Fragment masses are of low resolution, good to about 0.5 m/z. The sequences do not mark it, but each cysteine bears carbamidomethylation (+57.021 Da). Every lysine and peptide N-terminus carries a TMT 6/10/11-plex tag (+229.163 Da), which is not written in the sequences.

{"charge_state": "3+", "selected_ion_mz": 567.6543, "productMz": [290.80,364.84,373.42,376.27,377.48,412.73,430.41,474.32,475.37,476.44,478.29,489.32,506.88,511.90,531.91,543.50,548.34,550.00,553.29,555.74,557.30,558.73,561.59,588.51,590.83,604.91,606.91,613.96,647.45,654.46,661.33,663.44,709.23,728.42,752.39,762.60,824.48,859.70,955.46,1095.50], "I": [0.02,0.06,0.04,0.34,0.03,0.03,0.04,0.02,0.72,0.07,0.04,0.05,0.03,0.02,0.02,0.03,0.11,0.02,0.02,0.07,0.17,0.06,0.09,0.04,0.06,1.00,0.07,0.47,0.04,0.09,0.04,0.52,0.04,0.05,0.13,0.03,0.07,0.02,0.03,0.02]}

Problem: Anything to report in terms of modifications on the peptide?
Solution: Nope.

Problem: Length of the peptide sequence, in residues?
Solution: Residues: 11.

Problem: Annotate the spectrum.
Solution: 376.27 [y1 +K]; 475.37 [y2 +V]; 588.51 [y3 +L]; 661.33 [b4]; 824.48 [b5 +Y]; 412.73 [b5 2+]; 955.46 [b6 +M]; 478.29 [b6 2+]; 506.88 [b7 2+ +G]; 557.30 [b8 2+ +T]; 613.96 [b9 2+ +L]; 663.44 [b10 2+ +V]; 364.84 [y5-H2O 2+]; 511.90 [y7-H2O 2+]; 1095.50 [b8-H2O]; 548.34 [b8-H2O 2+]; 604.91 [b9-H2O 2+]; 654.46 [b10-H2O 2+]; 561.59 [parent-H2O 3+]; 476.44 [y2 isotope]

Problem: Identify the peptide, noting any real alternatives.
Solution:
1. SCIAYMGTLVK 99%

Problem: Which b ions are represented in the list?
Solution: b4, b5, b6, b7, b8, b9 and b10.